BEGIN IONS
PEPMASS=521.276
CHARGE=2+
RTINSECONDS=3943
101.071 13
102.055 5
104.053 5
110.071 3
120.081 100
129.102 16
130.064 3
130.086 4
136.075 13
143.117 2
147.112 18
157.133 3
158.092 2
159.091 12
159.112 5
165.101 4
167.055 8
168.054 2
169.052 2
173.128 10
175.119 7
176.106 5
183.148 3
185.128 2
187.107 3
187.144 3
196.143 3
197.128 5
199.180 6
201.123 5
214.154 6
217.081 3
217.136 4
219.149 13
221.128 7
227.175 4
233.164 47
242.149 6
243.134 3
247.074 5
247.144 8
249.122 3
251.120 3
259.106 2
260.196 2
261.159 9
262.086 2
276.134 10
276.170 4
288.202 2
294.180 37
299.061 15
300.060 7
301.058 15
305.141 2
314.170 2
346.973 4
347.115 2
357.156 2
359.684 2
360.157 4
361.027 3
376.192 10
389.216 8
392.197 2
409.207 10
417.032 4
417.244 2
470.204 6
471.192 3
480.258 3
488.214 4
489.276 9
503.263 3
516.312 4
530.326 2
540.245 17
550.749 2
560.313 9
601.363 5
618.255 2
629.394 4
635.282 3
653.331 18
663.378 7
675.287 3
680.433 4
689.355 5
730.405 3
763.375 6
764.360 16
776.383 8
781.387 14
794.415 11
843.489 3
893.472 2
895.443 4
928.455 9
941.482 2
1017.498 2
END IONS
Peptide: LFQIMDFK
Probability correct: 0.99
Mods: none; Formula: C50H76N10O12S; Calculated mass: 1040.5365 Da; Explained intensity: 53%; Bond coverage: 7 of 7; Neutral mass: 1040.537 Da; Residues the ladder does not order: none
Fragment annotation: 120.081 = imm. F, 233.164 = a2, 294.180 = y2, 653.331 = y5, 147.112 = y1, 540.245 = y4, 129.102 = y1-H2O, 764.360 = y6-NH3, 781.387 = y6, 101.071 = imm. Q, 409.207 = y3, 276.134 = internal FQ, 261.159 = b2, 928.455 = y7, 389.216 = b3, 214.154 = internal QI-CO, 763.375 = y6-H2O, 242.149 = internal QI, 247.074 = internal MD, 104.053 = imm. M, 130.086 = y1-NH3, 895.443 = b7, 488.214 = internal QIMD, 360.157 = internal IMD, 276.170 = y2-H2O

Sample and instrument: Organism(s): Actinia fragacea. Sample conditions: material: nematocysts; extract: SDT buffer protein extract, trypsin digest. Proteins were digested with trypsin. The experiment used Q Exactive HF as its mass spectrometer.